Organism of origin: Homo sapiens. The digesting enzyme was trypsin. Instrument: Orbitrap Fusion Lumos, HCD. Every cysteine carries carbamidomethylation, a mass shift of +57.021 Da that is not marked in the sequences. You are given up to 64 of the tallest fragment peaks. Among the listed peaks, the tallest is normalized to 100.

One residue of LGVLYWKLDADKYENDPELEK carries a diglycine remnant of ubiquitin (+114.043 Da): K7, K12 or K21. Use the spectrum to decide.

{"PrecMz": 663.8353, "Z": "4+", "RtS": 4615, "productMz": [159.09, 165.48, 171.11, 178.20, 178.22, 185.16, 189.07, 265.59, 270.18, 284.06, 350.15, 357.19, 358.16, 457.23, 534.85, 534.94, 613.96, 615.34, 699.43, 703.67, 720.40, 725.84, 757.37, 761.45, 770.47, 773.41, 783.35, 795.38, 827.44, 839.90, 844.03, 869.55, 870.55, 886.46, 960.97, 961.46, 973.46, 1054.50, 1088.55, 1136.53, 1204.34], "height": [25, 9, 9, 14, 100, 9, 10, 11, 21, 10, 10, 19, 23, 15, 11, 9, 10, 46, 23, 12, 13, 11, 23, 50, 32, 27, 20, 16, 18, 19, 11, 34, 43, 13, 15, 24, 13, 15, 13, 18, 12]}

Modified at K7: LGVLYWK[GG]LDADKYENDPELEK. The assignment to K7 agrees with y12²⁺ at 725.84, y13²⁺ at 783.35 and y14²⁺ at 839.90, while the assignment to K12 does not. Placement on K7 fits y5 at 615.34, y13²⁺ at 783.35 and y14²⁺ at 839.90; placement on K21 does not.

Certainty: 0.99
Peak assignments: 615.34 -> y5, 973.46 -> y8, 1136.53 -> y9, 725.84 -> y12²⁺, 783.35 -> y13²⁺, 839.90 -> y14²⁺, 960.97 -> y15²⁺, 757.37 -> y17³⁺, 171.11 -> b2, 270.18 -> b3, 159.09 -> immonium W